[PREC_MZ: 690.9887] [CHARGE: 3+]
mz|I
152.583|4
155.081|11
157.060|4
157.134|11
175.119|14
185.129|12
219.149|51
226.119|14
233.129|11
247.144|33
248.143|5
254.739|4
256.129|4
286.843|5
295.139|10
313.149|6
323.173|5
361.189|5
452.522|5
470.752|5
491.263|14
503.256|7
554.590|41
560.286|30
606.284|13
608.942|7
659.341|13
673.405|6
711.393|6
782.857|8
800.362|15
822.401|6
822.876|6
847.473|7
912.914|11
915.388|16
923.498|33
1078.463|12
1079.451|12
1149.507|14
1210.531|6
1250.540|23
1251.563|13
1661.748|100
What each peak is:
175.12,y1
491.26,y4
606.28,y5
800.36,y7
915.39,y8
1078.46,y9
1149.51,y10
1250.54,y11
782.86,y15++
1661.75,y16
554.59,y16+++
912.91,y17++
608.94,y17+++
247.14,b2
822.88,y16-NH3++
219.15,a2
155.08,internal-PG
226.12,internal-PGA
313.15,internal-PGAS
Candidate: FVYPGASVTAYDGHDSQTR (firm)
Mods: none | Chemical formula: C91H131N25O31 | Theoretical neutral mass: 2069.9443 Da | Intensity explained: 64% | Bond coverage: 11 of 18 | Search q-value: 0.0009 | Stretches of unproven order: F1-V2, G5-V8, G13-H14, S16-T18

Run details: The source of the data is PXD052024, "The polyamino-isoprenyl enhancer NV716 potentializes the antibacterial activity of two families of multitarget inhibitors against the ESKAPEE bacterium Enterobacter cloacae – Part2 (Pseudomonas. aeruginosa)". The biological material was derived from Pseudomonas aeruginosa BWHPSA046. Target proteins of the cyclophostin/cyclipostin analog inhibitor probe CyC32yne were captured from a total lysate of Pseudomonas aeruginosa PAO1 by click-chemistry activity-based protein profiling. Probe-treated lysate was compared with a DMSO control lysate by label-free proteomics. Sample details: strain: PAO1; material: total cell lysate; extract: streptavidin enrichment of desthiobiotin-clicked proteins. Digestion was done with trypsin. Mass spectrometer used: Q Exactive Plus. Where isotope peaks gave a fragment's charge, it was converted to its singly charged m/z.